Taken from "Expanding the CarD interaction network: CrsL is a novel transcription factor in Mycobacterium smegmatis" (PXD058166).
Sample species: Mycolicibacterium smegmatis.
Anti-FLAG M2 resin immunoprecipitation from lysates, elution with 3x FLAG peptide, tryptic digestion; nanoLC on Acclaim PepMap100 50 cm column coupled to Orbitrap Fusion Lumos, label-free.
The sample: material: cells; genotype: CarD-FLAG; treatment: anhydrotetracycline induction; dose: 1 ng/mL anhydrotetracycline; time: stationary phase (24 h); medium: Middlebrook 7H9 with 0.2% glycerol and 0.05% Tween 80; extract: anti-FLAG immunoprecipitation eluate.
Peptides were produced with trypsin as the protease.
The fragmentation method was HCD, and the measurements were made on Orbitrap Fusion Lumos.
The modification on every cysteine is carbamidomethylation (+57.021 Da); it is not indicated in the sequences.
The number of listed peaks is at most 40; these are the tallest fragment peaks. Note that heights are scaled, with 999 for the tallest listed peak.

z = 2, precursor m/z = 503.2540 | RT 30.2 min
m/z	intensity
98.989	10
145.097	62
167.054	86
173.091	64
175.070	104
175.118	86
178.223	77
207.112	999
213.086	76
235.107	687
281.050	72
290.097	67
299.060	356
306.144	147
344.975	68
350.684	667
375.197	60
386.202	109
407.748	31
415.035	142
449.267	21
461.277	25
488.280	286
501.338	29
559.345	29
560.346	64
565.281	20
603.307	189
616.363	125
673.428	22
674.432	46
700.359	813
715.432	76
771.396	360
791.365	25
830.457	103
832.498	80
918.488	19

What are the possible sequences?
SFAPDLAER
Confidence: confident

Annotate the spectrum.
| m/z | ion |
|---|---|
| 175.118 | y1+ |
| 207.112 | a2+ |
| 213.086 | int. PD |
| 235.107 | b2+ |
| 306.144 | b3+ |
| 350.684 | y6++ |
| 375.197 | y3+ |
| 386.202 | y7++ |
| 488.280 | y4+ |
| 603.307 | y5+ |
| 700.359 | y6+ |
| 771.396 | y7+ |

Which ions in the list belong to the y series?
y1, y3, y4, y5, y6 and y7.

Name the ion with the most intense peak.
m/z 207.112 corresponds to a2+, i.e. the first 2 residues (SF), charge 1+, minus CO.

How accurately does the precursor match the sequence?
Using the theoretical m/z of 503.2536, one obtains an error of +0.7 ppm.

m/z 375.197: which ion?
mz=375.197; ion=y3+; description=the last 3 residues (AER), charge 1+